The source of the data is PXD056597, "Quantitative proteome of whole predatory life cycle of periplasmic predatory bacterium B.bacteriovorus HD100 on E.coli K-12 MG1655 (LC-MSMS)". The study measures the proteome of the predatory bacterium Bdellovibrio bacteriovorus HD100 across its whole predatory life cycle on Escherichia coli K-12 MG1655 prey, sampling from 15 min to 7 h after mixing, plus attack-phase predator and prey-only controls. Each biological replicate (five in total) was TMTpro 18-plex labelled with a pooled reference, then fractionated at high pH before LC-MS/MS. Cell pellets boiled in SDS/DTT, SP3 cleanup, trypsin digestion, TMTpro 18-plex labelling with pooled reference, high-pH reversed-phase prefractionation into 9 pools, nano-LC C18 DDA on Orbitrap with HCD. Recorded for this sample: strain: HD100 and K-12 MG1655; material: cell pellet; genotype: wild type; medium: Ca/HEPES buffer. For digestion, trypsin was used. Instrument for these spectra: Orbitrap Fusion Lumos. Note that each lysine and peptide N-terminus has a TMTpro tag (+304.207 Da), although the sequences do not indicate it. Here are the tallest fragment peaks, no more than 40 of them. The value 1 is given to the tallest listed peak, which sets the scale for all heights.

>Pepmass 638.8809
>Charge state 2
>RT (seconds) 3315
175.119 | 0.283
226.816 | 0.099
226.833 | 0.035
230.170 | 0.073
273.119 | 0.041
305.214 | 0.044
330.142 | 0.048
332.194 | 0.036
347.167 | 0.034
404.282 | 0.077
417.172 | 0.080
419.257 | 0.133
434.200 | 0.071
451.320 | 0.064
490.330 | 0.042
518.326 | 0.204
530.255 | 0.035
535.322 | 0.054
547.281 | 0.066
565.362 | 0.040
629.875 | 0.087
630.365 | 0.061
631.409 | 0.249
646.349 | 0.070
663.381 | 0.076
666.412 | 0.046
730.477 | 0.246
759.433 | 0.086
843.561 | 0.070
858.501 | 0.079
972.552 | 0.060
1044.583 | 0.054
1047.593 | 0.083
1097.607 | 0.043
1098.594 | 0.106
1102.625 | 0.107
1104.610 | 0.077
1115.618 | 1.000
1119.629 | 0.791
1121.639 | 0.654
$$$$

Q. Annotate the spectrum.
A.
y1: 175.119
y3: 347.167
y4: 434.200
y5: 547.281
y6: 646.349
y7: 759.433
y8: 858.501
b1: 419.257
b2: 518.326
b3: 631.409
b4: 730.477
b5: 843.561
y2-NH3: 273.119
y3-NH3: 330.142
y4-NH3: 417.172
y5-NH3: 530.255
a2: 490.330
precursor-H2O²⁺: 629.875
precursor-NH3²⁺: 630.365
intact tag: 305.214

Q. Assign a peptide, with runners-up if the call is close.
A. NVIVISGDR
Match confidence: 0.99
Lower-ranked matches: none found

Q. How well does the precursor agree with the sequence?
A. The theoretical m/z is 638.8808, which gives an error of +0.1 ppm.